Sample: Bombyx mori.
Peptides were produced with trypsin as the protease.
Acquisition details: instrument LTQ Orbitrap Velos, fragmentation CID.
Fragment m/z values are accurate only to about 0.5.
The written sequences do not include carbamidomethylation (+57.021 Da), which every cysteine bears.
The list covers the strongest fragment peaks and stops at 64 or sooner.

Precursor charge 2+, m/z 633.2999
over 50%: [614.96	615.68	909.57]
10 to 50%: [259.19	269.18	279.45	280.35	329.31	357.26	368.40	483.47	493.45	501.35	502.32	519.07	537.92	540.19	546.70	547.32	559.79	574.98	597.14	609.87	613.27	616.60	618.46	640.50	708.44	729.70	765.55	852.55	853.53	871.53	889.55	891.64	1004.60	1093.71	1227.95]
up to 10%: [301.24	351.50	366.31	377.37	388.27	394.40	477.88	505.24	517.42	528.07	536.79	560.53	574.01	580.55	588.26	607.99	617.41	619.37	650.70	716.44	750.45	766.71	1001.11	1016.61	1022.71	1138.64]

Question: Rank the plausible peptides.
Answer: ATALGSGDTDTEK
Estimated confidence: 0.99

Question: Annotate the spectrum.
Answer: 329.31: a4 | 357.26: b4 | 377.37: y3 | 483.47: b6-H2O | 501.35: b6 | 547.32: y11++ | 708.44: y6 | 765.55: y7 | 766.71: y7 13C | 852.55: y8 | 871.53: b10-H2O | 889.55: b10 | 909.57: y9 | 1004.60: y10-H2O | 1022.71: y10 | 1093.71: y11

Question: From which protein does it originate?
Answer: TROVE domain-containing protein (A0A8R1WIG7), residues 428 to 440.

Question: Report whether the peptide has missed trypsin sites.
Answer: The peptide contains none.